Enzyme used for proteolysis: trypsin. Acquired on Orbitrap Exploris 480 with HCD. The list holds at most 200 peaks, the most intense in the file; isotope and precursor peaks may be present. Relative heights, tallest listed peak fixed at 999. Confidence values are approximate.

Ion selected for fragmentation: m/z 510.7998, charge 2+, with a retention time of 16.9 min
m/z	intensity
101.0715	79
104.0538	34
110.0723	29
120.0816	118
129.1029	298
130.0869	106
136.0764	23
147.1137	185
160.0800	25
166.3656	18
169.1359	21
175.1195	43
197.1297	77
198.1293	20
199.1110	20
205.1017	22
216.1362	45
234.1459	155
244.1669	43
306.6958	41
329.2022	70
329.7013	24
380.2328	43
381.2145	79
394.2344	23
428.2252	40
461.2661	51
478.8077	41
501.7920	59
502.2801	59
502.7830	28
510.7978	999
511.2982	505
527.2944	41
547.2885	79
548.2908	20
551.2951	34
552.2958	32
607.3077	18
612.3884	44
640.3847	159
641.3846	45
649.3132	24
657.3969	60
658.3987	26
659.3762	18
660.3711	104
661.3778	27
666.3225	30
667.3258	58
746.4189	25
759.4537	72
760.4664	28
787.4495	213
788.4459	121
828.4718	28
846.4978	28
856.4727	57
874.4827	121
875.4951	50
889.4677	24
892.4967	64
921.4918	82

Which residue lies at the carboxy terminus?
Lysine, K.

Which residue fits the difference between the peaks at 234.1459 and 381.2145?
Gap 147.0686: phenylalanine (F), residue mass 147.0684.

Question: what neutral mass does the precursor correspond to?
The expression (m/z − 1.00728) × 2 evaluates to 1019.585 Da.

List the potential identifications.
VGDRVLFSK, good

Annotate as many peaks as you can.
- 147.1137: y1 +K
- 234.1459: y2 +S
- 381.2145: y3 +F
- 461.2661: y8^2
- 428.2252: b4
- 527.2944: b5 +V
- 640.3847: b6 +L
- 787.4495: b7 +F
- 394.2344: b7^2
- 874.4827: b8 +S
- 130.0869: y1-NH3
- 216.1362: y2-H2O
- 846.4978: y7-H2O
- 856.4727: b8-H2O
- 129.1029: a2
- 612.3884: a6
- 759.4537: a7
- 501.7920: precursor-H2O^2
- 502.2801: precursor-NH3^2
- 510.7978: precursor^2
- 120.0816: immonium F
- 502.7830: precursor-NH3^2 isotope
- 511.2982: precursor^2 isotope
- 641.3846: b6 isotope
- 788.4459: b7 isotope

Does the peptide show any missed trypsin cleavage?
The chain stayed uncut after R4, which makes 1.

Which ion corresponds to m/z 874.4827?
Ion: b8. m/z: 874.4827. Corresponds to the first 8 residues (VGDRVLFS), charge 1+.

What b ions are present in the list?
b4, b5, b6, b7 and b8.